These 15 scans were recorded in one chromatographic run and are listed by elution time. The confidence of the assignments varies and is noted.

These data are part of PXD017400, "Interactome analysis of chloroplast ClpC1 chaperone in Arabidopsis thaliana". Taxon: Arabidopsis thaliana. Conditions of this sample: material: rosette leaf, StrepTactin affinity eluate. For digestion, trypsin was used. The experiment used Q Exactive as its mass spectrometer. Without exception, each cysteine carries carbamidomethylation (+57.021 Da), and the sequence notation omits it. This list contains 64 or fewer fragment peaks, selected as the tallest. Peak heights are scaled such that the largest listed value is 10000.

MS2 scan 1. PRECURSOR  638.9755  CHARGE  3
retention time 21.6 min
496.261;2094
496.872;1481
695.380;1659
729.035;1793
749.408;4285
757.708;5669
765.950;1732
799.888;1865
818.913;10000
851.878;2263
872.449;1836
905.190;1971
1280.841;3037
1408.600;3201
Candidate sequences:
#1 FMCSYGGHILPRPHDK [fairly high, 90%]
Modified residues: only the fixed ones | Intensity explained: 42% | Backbone bonds with an ion: 4 of 15 | Order taken from the database: F1-M2, C3-S4, Y5-L10, P11-R12, P13-K16
Marked peaks:
496.261;2094 (y4)
496.872;1481 (?)
695.380;1659 (y12^2)
729.035;1793 (?)
749.408;4285 (y6)
757.708;5669 (?)
765.950;1732 (?)
799.888;1865 (?)
818.913;10000 (y14^2)
851.878;2263 (?)
872.449;1836 (?)
905.190;1971 (?)
1280.841;3037 (?)
1408.600;3201 (?)

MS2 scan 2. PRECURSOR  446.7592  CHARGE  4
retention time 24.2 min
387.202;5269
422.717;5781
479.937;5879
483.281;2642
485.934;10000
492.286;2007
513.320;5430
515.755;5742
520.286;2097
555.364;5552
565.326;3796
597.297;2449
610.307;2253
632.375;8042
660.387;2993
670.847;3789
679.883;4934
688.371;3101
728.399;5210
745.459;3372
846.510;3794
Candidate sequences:
#1 SLKPFDLHTIGNSVKK [fairly high, 90%]
Modified residues: none | Intensity explained: 48% | Backbone bonds with an ion: 7 of 15 | Order taken from the database: S1-K3, F5-D6, G11-K16
Marked peaks:
387.202;5269 (?)
422.717;5781 (?)
479.937;5879 (?)
483.281;2642 (y9-18^2)
485.934;10000 (y13^3)
492.286;2007 (y9^2)
513.320;5430 (?)
515.755;5742 (?)
520.286;2097 (b9^2)
555.364;5552 (?)
565.326;3796 (?)
597.297;2449 (?)
610.307;2253 (?)
632.375;8042 (y6)
660.387;2993 (?)
670.847;3789 (?)
679.883;4934 (y12^2)
688.371;3101 (b6)
728.399;5210 (y13^2)
745.459;3372 (y7)
846.510;3794 (y8)

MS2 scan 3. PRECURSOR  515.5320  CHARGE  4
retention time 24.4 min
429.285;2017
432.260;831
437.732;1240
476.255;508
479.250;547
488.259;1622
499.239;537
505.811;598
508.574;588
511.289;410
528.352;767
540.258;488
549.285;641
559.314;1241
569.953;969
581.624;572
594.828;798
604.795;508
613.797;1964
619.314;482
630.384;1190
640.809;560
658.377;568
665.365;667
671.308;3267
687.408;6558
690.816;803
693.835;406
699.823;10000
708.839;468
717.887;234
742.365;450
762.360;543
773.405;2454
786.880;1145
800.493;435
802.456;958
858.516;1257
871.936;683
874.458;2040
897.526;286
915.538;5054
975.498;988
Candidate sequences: unassigned

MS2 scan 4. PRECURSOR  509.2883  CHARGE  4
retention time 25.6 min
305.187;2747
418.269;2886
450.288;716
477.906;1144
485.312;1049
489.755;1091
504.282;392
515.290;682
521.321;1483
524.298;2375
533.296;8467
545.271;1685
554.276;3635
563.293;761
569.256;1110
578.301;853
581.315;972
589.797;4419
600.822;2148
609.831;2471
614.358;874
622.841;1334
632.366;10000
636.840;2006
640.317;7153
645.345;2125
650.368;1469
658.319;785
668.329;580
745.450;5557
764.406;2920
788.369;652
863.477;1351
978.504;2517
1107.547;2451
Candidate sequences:
#1 VKGTVFKTDANGALVDISAK [fairly high, 90%]
Modified residues: none | Intensity explained: 54% | Backbone bonds with an ion: 9 of 19 | Order taken from the database: V1-V5, F6-A10, S18-K20
Marked peaks:
305.187;2747 (y3)
418.269;2886 (y4)
450.288;716 (?)
477.906;1144 (?)
485.312;1049 (b5)
489.755;1091 (?)
504.282;392 (?)
515.290;682 (y5-18)
521.321;1483 (?)
524.298;2375 (b10^2)
533.296;8467 (y5)
545.271;1685 (?)
554.276;3635 (?)
563.293;761 (?)
569.256;1110 (?)
578.301;853 (y12-18^2)
581.315;972 (b11^2)
589.797;4419 (?)
600.822;2148 (b12-18^2)
609.831;2471 (b12^2)
614.358;874 (?)
622.841;1334 (?)
632.366;10000 (y6)
636.840;2006 (b13-17^2)
640.317;7153 (?)
645.345;2125 (b13^2)
650.368;1469 (?)
658.319;785 (?)
668.329;580 (?)
745.450;5557 (y7)
764.406;2920 (?)
788.369;652 (?)
863.477;1351 (?)
978.504;2517 (?)
1107.547;2451 (?)

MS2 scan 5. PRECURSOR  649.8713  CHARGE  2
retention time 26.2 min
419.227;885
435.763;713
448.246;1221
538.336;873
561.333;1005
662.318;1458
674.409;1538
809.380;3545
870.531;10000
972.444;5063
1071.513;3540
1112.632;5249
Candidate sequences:
#1 SVGGQPVLIDSVK [fairly high, 90%]
Modified residues: none | Intensity explained: 56% | Backbone bonds with an ion: 5 of 12 | Order taken from the database: S1-V2, G3-Q5, P6-V7, D10-K13
Marked peaks:
419.227;885 (?)
435.763;713 (y8^2)
448.246;1221 (y4)
538.336;873 (?)
561.333;1005 (y5)
662.318;1458 (?)
674.409;1538 (y6)
809.380;3545 (?)
870.531;10000 (y8)
972.444;5063 (?)
1071.513;3540 (?)
1112.632;5249 (y11)

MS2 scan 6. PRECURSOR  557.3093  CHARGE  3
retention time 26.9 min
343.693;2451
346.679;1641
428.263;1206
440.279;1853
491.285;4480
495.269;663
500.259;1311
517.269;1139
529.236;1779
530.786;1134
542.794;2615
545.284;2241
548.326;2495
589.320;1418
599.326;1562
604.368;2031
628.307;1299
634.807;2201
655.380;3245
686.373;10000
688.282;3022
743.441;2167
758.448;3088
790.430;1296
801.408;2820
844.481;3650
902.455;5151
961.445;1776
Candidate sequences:
#1 AKDLVQITDPAEIEK [fairly high, 90%]
Modified residues: none | Intensity explained: 36% | Backbone bonds with an ion: 5 of 14 | Order taken from the database: A1-Q6, A11-K15
Marked peaks:
343.693;2451 (y6^2)
346.679;1641 (?)
428.263;1206 (?)
440.279;1853 (?)
491.285;4480 (?)
495.269;663 (?)
500.259;1311 (?)
517.269;1139 (?)
529.236;1779 (?)
530.786;1134 (?)
542.794;2615 (?)
545.284;2241 (?)
548.326;2495 (?)
589.320;1418 (y5)
599.326;1562 (?)
604.368;2031 (?)
628.307;1299 (?)
634.807;2201 (?)
655.380;3245 (b6)
686.373;10000 (y6)
688.282;3022 (?)
743.441;2167 (?)
758.448;3088 (?)
790.430;1296 (?)
801.408;2820 (y7)
844.481;3650 (?)
902.455;5151 (y8)
961.445;1776 (?)

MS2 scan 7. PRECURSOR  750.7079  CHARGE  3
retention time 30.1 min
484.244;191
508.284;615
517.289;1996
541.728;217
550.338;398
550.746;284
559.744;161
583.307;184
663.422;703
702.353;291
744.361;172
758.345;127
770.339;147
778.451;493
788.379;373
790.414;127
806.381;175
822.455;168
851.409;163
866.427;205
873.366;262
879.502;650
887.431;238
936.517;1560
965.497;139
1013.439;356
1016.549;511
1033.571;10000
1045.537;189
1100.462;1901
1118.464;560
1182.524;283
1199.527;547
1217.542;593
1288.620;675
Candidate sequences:
#1 DSQGQNKDSASVPGTDIVLYR [fairly high, 90%]
Modified residues: none | Intensity explained: 85% | Backbone bonds with an ion: 9 of 20 | Order taken from the database: D1-K7, S9-S11, V18-R21
Marked peaks:
484.244;191 (int PGTDI)
508.284;615 (y9-18^2)
517.289;1996 (y9^2)
541.728;217 (?)
550.338;398 (y4)
550.746;284 (?)
559.744;161 (b11^2)
583.307;184 (int PGTDIV)
663.422;703 (y5)
702.353;291 (?)
744.361;172 (?)
758.345;127 (b7)
770.339;147 (?)
778.451;493 (y6)
788.379;373 (?)
790.414;127 (?)
806.381;175 (?)
822.455;168 (?)
851.409;163 (?)
866.427;205 (?)
873.366;262 (b8)
879.502;650 (y7)
887.431;238 (?)
936.517;1560 (y8)
965.497;139 (?)
1013.439;356 (b10-18)
1016.549;511 (y9-17)
1033.571;10000 (y9)
1045.537;189 (?)
1100.462;1901 (b11-18)
1118.464;560 (b11)
1182.524;283 (?)
1199.527;547 (b12-18)
1217.542;593 (b12)
1288.620;675 (?)

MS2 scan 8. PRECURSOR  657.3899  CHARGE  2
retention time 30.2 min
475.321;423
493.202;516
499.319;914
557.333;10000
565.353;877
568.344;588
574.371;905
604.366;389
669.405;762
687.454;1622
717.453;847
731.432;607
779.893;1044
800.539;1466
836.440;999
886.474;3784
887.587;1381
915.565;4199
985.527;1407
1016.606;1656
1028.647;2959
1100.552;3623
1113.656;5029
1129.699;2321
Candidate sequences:
#1 SLPEGLLESIKK [fairly high, 90%]
Modified residues: none | Intensity explained: 38% | Backbone bonds with an ion: 5 of 11 | Order taken from the database: S1-L2, E4-L6, S9-K12
Marked peaks:
475.321;423 (y4)
493.202;516 (?)
499.319;914 (?)
557.333;10000 (y10^2)
565.353;877 (?)
568.344;588 (?)
574.371;905 (?)
604.366;389 (y5)
669.405;762 (?)
687.454;1622 (?)
717.453;847 (y6)
731.432;607 (?)
779.893;1044 (?)
800.539;1466 (?)
836.440;999 (?)
886.474;3784 (?)
887.587;1381 (?)
915.565;4199 (?)
985.527;1407 (?)
1016.606;1656 (y9)
1028.647;2959 (?)
1100.552;3623 (?)
1113.656;5029 (y10)
1129.699;2321 (?)

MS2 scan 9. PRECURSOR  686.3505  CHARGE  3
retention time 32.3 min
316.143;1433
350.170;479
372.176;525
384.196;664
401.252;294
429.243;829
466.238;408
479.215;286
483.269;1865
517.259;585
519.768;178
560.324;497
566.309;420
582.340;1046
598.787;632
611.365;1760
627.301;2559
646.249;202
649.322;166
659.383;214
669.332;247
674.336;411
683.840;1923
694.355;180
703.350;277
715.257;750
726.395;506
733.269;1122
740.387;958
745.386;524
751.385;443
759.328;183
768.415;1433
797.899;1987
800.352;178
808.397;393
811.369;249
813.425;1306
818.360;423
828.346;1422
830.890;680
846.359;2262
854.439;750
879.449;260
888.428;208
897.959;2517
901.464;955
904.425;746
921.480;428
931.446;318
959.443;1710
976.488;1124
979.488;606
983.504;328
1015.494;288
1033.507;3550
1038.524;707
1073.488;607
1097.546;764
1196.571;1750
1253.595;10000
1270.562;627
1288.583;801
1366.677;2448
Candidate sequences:
#1 VYSIDLIGYGYSDKPNPR [high, 99%]
Modified residues: none | Intensity explained: 59% | Backbone bonds with an ion: 14 of 17 | Order taken from the database: P15-R18
Marked peaks:
316.143;1433 (?)
350.170;479 (b3)
372.176;525 (?)
384.196;664 (?)
401.252;294 (?)
429.243;829 (?)
466.238;408 (y4-17)
479.215;286 (int YSID)
483.269;1865 (y4)
517.259;585 (y9^2)
519.768;178 (?)
560.324;497 (?)
566.309;420 (?)
582.340;1046 (?)
598.787;632 (y10^2)
611.365;1760 (y5)
627.301;2559 (y11^2)
646.249;202 (?)
649.322;166 (?)
659.383;214 (?)
669.332;247 (?)
674.336;411 (?)
683.840;1923 (y12^2)
694.355;180 (?)
703.350;277 (?)
715.257;750 (?)
726.395;506 (y6)
733.269;1122 (?)
740.387;958 (y13^2)
745.386;524 (?)
751.385;443 (?)
759.328;183 (?)
768.415;1433 (?)
797.899;1987 (y14^2)
800.352;178 (?)
808.397;393 (?)
811.369;249 (?)
813.425;1306 (y7)
818.360;423 (?)
828.346;1422 (?)
830.890;680 (?)
846.359;2262 (?)
854.439;750 (y15^2)
879.449;260 (?)
888.428;208 (?)
897.959;2517 (y16^2)
901.464;955 (?)
904.425;746 (?)
921.480;428 (?)
931.446;318 (?)
959.443;1710 (?)
976.488;1124 (y8)
979.488;606 (y17^2)
983.504;328 (?)
1015.494;288 (y9-18)
1033.507;3550 (y9)
1038.524;707 (?)
1073.488;607 (?)
1097.546;764 (?)
1196.571;1750 (y10)
1253.595;10000 (y11)
1270.562;627 (?)
1288.583;801 (?)
1366.677;2448 (y12)

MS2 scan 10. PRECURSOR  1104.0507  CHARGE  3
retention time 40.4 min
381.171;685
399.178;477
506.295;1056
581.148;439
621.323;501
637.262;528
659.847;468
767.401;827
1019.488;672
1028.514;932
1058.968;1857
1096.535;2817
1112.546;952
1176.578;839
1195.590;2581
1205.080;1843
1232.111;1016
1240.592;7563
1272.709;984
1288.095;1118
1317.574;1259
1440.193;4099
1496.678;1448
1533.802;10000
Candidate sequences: none found

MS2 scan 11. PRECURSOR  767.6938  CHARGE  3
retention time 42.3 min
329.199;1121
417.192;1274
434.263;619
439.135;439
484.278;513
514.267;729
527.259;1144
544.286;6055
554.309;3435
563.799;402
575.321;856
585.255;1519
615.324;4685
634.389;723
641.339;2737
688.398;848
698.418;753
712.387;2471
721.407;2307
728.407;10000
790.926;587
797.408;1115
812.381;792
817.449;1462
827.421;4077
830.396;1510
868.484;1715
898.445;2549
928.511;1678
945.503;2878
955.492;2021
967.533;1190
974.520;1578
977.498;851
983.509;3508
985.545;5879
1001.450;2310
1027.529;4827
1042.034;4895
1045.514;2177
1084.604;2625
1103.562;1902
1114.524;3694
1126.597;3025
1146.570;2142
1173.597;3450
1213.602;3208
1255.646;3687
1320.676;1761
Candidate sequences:
#1 GSSSISLFDTCYDFSSLSTVK [fairly high, 90%]
Modified residues: only the fixed ones | Intensity explained: 10% | Backbone bonds with an ion: 6 of 20 | Order taken from the database: G1-C11, S16-L17, S18-K21
Marked peaks:
329.199;1121 (?)
417.192;1274 (?)
434.263;619 (y4)
439.135;439 (?)
484.278;513 (?)
514.267;729 (?)
527.259;1144 (?)
544.286;6055 (?)
554.309;3435 (?)
563.799;402 (?)
575.321;856 (?)
585.255;1519 (?)
615.324;4685 (?)
634.389;723 (y6)
641.339;2737 (?)
688.398;848 (?)
698.418;753 (?)
712.387;2471 (?)
721.407;2307 (y7)
728.407;10000 (?)
790.926;587 (?)
797.408;1115 (?)
812.381;792 (?)
817.449;1462 (?)
827.421;4077 (?)
830.396;1510 (?)
868.484;1715 (y8)
898.445;2549 (?)
928.511;1678 (?)
945.503;2878 (?)
955.492;2021 (?)
967.533;1190 (?)
974.520;1578 (?)
977.498;851 (?)
983.509;3508 (y9)
985.545;5879 (?)
1001.450;2310 (?)
1027.529;4827 (?)
1042.034;4895 (?)
1045.514;2177 (?)
1084.604;2625 (?)
1103.562;1902 (?)
1114.524;3694 (?)
1126.597;3025 (?)
1146.570;2142 (y10)
1173.597;3450 (?)
1213.602;3208 (?)
1255.646;3687 (?)
1320.676;1761 (?)
Likely interfering peptide: KIDELVEEAVEFADASPQPGR, 3+, precursor 767.39. Ions: y5 at 554.309, y6 at 641.339, y9 at 898.445, b9 at 1027.529, y10 at 1045.514, b11 at 1255.646

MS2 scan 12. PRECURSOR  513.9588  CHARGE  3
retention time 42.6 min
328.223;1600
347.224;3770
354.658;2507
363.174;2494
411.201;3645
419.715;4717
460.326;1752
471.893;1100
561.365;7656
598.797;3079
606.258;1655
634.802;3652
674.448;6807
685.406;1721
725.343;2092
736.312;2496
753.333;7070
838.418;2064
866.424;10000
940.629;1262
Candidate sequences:
#1 GNYRDFLLTLLSK [fairly high, 90%]
Modified residues: none | Intensity explained: 64% | Backbone bonds with an ion: 5 of 12 | Order taken from the database: G1-D5, T9-L10, L11-K13
Marked peaks:
328.223;1600 (int LLT)
347.224;3770 (y3)
354.658;2507 (?)
363.174;2494 (?)
411.201;3645 (?)
419.715;4717 (?)
460.326;1752 (?)
471.893;1100 (?)
561.365;7656 (y5)
598.797;3079 (?)
606.258;1655 (b5)
634.802;3652 (?)
674.448;6807 (y6)
685.406;1721 (?)
725.343;2092 (a6)
736.312;2496 (b6-17)
753.333;7070 (b6)
838.418;2064 (a7)
866.424;10000 (b7)
940.629;1262 (?)

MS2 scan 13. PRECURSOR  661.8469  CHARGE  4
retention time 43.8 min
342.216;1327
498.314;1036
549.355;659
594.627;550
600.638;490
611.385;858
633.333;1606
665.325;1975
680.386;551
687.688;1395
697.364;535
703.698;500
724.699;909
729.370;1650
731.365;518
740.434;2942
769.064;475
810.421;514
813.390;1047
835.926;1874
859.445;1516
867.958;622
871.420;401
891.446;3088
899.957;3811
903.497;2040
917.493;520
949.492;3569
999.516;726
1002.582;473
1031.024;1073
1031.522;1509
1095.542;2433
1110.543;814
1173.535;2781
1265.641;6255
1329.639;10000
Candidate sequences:
#1 DILLEYVQNVKPEFM[Oxidation]EMFVKR [medium, 75%]
#2 DILLEYVQNVKPEFMEM[Oxidation]FVKR [very low, 15%]
Marked peaks under the best match:
342.216;1327 (int NVK)
498.314;1036 (?)
549.355;659 (y4)
594.627;550 (?)
600.638;490 (?)
611.385;858 (?)
633.333;1606 (y15^3)
665.325;1975 (y10^2)
680.386;551 (?)
687.688;1395 (y16^3)
697.364;535 (?)
703.698;500 (?)
724.699;909 (?)
729.370;1650 (y11^2)
731.365;518 (?)
740.434;2942 (?)
769.064;475 (?)
810.421;514 (?)
813.390;1047 (?)
835.926;1874 (y13^2)
859.445;1516 (?)
867.958;622 (y14-64^2)
871.420;401 (?)
891.446;3088 (y14-17^2)
899.957;3811 (y14^2)
903.497;2040 (?)
917.493;520 (y15-64^2)
949.492;3569 (y15^2)
999.516;726 (?)
1002.582;473 (?)
1031.024;1073 (y16^2)
1031.522;1509 (y16^2 M+1)
1095.542;2433 (y17^2)
1110.543;814 (?)
1173.535;2781 (?)
1265.641;6255 (y10-64)
1329.639;10000 (y10)

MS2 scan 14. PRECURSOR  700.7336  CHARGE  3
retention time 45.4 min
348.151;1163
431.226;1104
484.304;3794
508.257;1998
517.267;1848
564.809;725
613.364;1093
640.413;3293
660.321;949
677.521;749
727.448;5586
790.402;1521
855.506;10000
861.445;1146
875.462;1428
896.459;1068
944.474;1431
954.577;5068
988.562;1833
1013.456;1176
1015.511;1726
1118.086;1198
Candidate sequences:
#1 TM[Oxidation]VITDLAATLVQSGVPVIR [fairly high, 90%]
Modified residues: oxidation on M2 | Intensity explained: 57% | Backbone bonds with an ion: 6 of 19 | Order taken from the database: T1-L7, A9-L11, G15-R20
Marked peaks:
348.151;1163 (?)
431.226;1104 (?)
484.304;3794 (?)
508.257;1998 (?)
517.267;1848 (?)
564.809;725 (?)
613.364;1093 (?)
640.413;3293 (y6)
660.321;949 (?)
677.521;749 (?)
727.448;5586 (y7)
790.402;1521 (b7)
855.506;10000 (y8)
861.445;1146 (b8)
875.462;1428 (?)
896.459;1068 (?)
944.474;1431 (?)
954.577;5068 (y9)
988.562;1833 (?)
1013.456;1176 (?)
1015.511;1726 (b10-18)
1118.086;1198 (?)

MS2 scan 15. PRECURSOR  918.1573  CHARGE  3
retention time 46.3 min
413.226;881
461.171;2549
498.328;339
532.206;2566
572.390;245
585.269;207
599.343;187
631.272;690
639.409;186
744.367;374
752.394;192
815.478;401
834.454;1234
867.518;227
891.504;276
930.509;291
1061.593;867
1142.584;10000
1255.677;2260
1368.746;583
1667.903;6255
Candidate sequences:
#1 [Gln->pyro-Glu]-QYADAVIEVLPTTLIPDDNEGKVLR [fairly high, 90%]
Modified residues: cyclisation to pyroglutamate on the N-terminus | Intensity explained: 92% | Backbone bonds with an ion: 11 of 24 | Order taken from the database: Q1-D4, E8-L10, P11-T13, P16-D17, N19-E20, G21-R25
Marked peaks:
413.226;881 (?)
461.171;2549 (b4)
498.328;339 (?)
532.206;2566 (b5)
572.390;245 (y5)
585.269;207 (?)
599.343;187 (?)
631.272;690 (b6)
639.409;186 (?)
744.367;374 (b7)
752.394;192 (?)
815.478;401 (y7)
834.454;1234 (y15^2)
867.518;227 (?)
891.504;276 (?)
930.509;291 (y8)
1061.593;867 (y19^2)
1142.584;10000 (y10)
1255.677;2260 (y11)
1368.746;583 (y12)
1667.903;6255 (y15)